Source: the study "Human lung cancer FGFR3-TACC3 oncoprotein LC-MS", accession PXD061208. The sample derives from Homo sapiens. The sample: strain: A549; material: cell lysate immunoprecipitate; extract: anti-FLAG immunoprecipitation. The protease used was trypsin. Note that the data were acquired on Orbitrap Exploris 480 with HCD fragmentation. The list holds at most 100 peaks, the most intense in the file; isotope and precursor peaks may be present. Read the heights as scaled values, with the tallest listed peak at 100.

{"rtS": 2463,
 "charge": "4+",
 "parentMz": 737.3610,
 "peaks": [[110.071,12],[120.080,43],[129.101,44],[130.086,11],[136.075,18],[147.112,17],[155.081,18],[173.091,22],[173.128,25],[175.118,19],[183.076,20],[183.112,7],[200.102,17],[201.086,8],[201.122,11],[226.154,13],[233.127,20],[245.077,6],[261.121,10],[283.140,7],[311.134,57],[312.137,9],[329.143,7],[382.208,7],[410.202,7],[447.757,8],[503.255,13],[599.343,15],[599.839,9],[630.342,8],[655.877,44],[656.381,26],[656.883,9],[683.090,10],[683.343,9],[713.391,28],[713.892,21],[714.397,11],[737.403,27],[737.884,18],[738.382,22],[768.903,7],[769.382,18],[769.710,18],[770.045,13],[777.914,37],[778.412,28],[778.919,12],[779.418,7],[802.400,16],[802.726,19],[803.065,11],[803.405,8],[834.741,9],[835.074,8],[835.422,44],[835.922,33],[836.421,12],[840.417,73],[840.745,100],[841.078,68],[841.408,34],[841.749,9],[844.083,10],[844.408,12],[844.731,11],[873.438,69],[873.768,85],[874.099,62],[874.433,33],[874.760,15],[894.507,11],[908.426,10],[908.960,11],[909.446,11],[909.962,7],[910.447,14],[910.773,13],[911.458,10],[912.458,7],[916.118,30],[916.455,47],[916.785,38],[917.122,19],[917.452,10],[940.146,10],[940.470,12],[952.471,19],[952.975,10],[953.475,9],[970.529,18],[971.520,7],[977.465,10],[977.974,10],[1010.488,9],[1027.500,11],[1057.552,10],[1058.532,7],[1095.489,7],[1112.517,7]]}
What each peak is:
| m/z | ion |
|---|---|
| 175.118 | y1 +R |
| 503.255 | y4 +AQE |
| 970.529 | y9 |
| 599.343 | y11(2+) +AR |
| 655.877 | y12(2+) +L |
| 713.391 | y13(2+) +D |
| 777.914 | y14(2+) +E |
| 835.422 | y15(2+) +D |
| 908.960 | y16(2+) +F |
| 952.471 | y17(2+) +S |
| 769.382 | y20(3+) +RMD |
| 802.400 | y21(3+) +V |
| 840.417 | y22(3+) +N |
| 873.438 | y23(3+) +V |
| 916.118 | y24(3+) +Q |
| 201.086 | b2 +EA |
| 329.143 | b3 +Q |
| 768.903 | y14-H2O(2+) |
| 183.076 | b2-H2O |
| 311.134 | b3-H2O |
| 410.202 | b4-H2O |
| 910.447 | b8-H2O |
| 1112.517 | b10-H2O |
| 173.091 | a2 |
| 200.102 | int. AQ |
| 245.077 | int. DE |
| 120.080 | immonium F |
| 312.137 | b3-H2O M+1 |
| 599.839 | y11(2+) M+1 |
| 656.381 | y12(2+) M+1 |
| 656.883 | y12(2+) M+2 |
| 713.892 | y13(2+) M+1 |
| 714.397 | y13(2+) M+2 |
| 769.710 | y20(3+) M+1 |
| 770.045 | y20(3+) M+2 |
| 778.412 | y14(2+) M+1 |
| 778.919 | y14(2+) M+2 |
| 779.418 | y14(2+) M+3 |
| 835.922 | y15(2+) M+1 |
| 836.421 | y15(2+) M+2 |
| 840.745 | y22(3+) M+1 |
| 841.078 | y22(3+) M+2 |
| 841.408 | y22(3+) M+3 |
| 873.768 | y23(3+) M+1 |
| 874.099 | y23(3+) M+2 |
| 874.433 | y23(3+) M+3 |
| 911.458 | b8-H2O M+1 |
| 912.458 | b8-H2O M+2 |
| 916.455 | y24(3+) M+1 |
| 916.785 | y24(3+) M+2 |
| 917.122 | y24(3+) M+3 |
| 952.975 | y17(2+) M+1 |
| 953.475 | y17(2+) M+2 |
Leading candidate: EAQVNVRMDSFDEDLARPSGLLAQER 99%
Modifications: none | Formula: C123H200N38O44S | Theoretical neutral mass: 2945.4301 Da | Backbone bonds with an ion: 15 of 25 | Protein match: Thyroid hormone receptor-associated protein 3 (THRAP3, Q9Y2W1) | Protein positions: 566-591 | Species: Homo sapiens